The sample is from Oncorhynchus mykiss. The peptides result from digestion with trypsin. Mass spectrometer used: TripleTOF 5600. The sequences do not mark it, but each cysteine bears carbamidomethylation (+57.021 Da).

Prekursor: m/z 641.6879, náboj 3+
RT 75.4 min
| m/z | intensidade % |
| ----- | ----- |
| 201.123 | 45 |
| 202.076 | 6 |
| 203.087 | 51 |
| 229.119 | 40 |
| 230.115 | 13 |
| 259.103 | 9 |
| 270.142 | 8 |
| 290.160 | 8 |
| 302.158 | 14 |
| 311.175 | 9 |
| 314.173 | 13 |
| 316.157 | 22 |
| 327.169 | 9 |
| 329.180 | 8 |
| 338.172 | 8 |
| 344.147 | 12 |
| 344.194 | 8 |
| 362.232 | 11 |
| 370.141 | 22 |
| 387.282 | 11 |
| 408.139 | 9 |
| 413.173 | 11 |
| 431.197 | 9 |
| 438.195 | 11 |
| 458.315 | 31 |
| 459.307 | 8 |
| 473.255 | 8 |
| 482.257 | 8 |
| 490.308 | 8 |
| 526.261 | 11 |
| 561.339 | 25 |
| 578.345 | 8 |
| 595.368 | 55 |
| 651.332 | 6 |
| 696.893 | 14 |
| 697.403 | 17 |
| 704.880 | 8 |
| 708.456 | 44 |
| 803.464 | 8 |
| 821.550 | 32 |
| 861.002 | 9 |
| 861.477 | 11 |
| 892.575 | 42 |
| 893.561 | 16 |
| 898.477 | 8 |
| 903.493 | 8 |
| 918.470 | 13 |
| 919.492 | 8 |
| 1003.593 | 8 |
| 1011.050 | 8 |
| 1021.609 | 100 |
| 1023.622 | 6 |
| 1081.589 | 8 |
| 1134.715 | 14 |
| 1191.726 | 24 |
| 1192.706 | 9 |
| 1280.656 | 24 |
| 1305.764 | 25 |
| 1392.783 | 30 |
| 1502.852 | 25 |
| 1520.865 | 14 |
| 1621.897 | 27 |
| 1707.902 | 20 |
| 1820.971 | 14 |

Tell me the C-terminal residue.
It is arginine (R).

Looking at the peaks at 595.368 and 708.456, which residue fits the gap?
Difference 113.088, in line with leucine or isoleucine (L/I) (residue mass 113.084).

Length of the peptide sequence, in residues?
The peptide has 18 residues.

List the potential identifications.
AMVTQSNGIEALIHAVLR
Conf.: confident, 99%
Also possible: none close

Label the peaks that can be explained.
- VT internal, 201.123
- b2, 203.087
- TQ internal, 230.115
- SNG internal, 259.103
- b3, 302.158
- IEA internal, 314.173
- y4, 458.315
- y5-NH3, 578.345
- y5, 595.368
- y13²⁺, 696.893
- y6, 708.456
- y7, 821.550
- y16²⁺, 861.002
- y8, 892.575
- y9-H2O, 1003.593
- y9, 1021.609
- y10, 1134.715
- y11, 1191.726
- y12, 1305.764
- y13, 1392.783
- y14-H2O, 1502.852
- y14, 1520.865
- y15, 1621.897

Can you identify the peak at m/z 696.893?
The peak at m/z 696.893 is the ion y13²⁺, which here means the last 13 residues (SNGIEALIHAVLR), charge 2+.

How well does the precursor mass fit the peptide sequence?
Error +0.6 ppm vs. calculated m/z 641.6875.